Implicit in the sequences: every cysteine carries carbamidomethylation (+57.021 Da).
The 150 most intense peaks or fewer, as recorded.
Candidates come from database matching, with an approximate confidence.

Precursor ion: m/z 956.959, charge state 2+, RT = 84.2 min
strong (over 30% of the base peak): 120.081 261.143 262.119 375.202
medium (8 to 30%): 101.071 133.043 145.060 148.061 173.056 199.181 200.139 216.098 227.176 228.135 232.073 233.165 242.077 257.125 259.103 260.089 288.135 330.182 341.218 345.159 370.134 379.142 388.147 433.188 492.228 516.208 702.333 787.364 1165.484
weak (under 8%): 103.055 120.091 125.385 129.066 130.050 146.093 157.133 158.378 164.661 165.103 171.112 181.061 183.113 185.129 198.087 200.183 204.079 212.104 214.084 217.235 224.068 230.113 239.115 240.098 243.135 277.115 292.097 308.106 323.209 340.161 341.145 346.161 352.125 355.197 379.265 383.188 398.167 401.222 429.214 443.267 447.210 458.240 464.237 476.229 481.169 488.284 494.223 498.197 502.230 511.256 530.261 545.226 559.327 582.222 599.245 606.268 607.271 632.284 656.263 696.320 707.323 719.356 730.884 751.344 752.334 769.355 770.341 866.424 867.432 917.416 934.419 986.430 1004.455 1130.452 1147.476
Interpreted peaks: 148.061 is y1, 261.143 is y2, 173.056 is b2, 260.089 is b3, 388.147 is b4, 516.208 is b5, 787.364 is b8, 934.419 is b9, 1165.484 is b11, 130.050 is y1-H2O, 243.135 is y2-H2O, 242.077 is b3-H2O, 370.134 is b4-H2O, 498.197 is b5-H2O, 599.245 is b6-H2O, 656.263 is b7-H2O, 769.355 is b8-H2O, 770.341 is b8-NH3, 917.416 is b9-NH3, 1147.476 is b11-H2O, 145.060 is a2, 341.218 is int(NLL), 345.159 is int(CAL), 375.202 is int(LFN), 379.142 is int(FCA), 492.228 is int(LFCA), 101.071 is Q immonium, 120.081 is F immonium, 133.043 is C(cam) immonium, 346.161 is int(CAL) M+1
Peptide candidates:
  DGSQQTGLFCALFNLLE - confident, 99%
Modifications: only the fixed ones
Elemental formula: C84H129N21O28S
Theoretical neutral mass: 1911.9037 Da
Bonds covered: 9 of 16
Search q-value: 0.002
Neutral mass: 1911.903 Da
Order not shown by the fragments: D1-G2, T6-L8, C10-A11, L12-L15

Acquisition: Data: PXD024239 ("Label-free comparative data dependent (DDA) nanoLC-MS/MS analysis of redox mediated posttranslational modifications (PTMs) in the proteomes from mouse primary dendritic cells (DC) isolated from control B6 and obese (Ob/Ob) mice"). Taxon: Mus musculus. enzyme=trypsin. MS used: Q Exactive HF.